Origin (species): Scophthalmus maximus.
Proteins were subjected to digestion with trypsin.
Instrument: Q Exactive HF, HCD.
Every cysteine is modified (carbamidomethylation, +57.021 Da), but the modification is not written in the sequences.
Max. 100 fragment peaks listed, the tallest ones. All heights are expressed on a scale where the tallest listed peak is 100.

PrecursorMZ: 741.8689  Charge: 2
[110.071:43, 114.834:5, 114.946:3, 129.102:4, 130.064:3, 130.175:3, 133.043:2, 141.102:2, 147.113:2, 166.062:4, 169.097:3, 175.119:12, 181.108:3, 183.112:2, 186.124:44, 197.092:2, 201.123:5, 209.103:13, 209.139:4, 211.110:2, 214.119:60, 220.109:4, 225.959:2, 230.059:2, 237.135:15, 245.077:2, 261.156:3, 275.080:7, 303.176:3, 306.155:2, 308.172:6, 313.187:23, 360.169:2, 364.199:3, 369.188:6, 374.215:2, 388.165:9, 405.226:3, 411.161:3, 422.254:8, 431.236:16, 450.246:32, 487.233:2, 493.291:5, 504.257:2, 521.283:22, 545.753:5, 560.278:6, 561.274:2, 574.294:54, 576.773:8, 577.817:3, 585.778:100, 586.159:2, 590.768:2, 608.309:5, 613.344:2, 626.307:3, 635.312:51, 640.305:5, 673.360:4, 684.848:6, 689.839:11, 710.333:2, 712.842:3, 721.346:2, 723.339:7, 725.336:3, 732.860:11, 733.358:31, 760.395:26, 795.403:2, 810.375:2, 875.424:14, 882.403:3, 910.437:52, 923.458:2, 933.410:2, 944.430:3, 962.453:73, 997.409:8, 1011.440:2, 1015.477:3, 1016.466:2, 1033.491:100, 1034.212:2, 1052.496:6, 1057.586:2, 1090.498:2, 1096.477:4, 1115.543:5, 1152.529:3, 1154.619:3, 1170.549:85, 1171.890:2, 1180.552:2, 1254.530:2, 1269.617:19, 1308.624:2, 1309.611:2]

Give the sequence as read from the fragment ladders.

Precursor m/z 741.8689 at 2+ works out to 1481.723 Da neutral mass.

y ions in order from the C-terminus, measured from water plus a proton (19.018):
y1 175.119: +156.101 = R
y2 303.176: +128.057 = Q
y3 374.215: +71.039 = A
y4 431.236: +57.021 = G
y5 560.278: +129.042 = E
y6 673.360: +113.082 = L/I
y7 760.395: +87.035 = S
y8 875.424: +115.029 = D
y9 962.453: +87.029 = S
y10 1033.491: +71.038 = A
y11 1170.549: +137.058 = H
y12 1269.617: +99.068 = V
MH+ exceeds the last y ion by 213.11, corresponding to a gap (could be G + R, or N + V, in either order)

b series from the N-terminal end, starting value H+ (1.007):
b2 214.119: +213.112 = a gap (could be G + R, or N + V, in either order)
b3 313.187: +99.068 = V
b4 450.246: +137.059 = H
b5 521.283: +71.037 = A
b6 608.309: +87.026 = S
b7 723.339: +115.030 = D
b8 810.375: +87.036 = S
b9 923.458: +113.083 = L/I
b10 1052.496: +129.038 = E
b 1180.552: +128.056 = a gap (could be Q, or A + G, in either order)
b 1308.624: +128.072 = Q
From the last b ion to the whole peptide (MH+, less water): 156.10 = R

So far the sequence reads [213.112]VHASDSLEGAQR, with masses in place of the unread parts. Mass does not tell L from I, so L stands for either.

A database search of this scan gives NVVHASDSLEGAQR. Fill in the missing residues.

213.112: NV, 213.111 by calculation
The peptide's calculated mass is 1481.722 Da.

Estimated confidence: 99%
Matched peaks:
110.071: imm(H)
175.119: y1
181.108: HA-28 internal
183.112: SL-18 internal
186.124: a2
197.092: b2-17
201.123: SL internal
209.103: HA internal
209.139: VH-28 internal
214.119: b2
237.135: VH internal
303.176: y2
308.172: VHA internal
313.187: b3
374.215: y3
411.161: HASD internal
422.254: a4
431.236: y4
450.246: b4
493.291: a5
504.257: b5-17
521.283: b5
560.278: y5
576.773: y11-18(2+)
585.778: y11(2+)
608.309: b6
626.307: y12-18(2+)
635.312: y12(2+)
673.360: y6
684.848: y13(2+)
723.339: b7
732.860: precursor-18(2+)
733.358: precursor-17(2+)
760.395: y7
810.375: b8
875.424: y8
923.458: b9
962.453: y9
1015.477: y10-18
1016.466: y10-17
1033.491: y10
1052.496: b10
1152.529: y11-18
1170.549: y11
1180.552: b12
1269.617: y12
1308.624: b13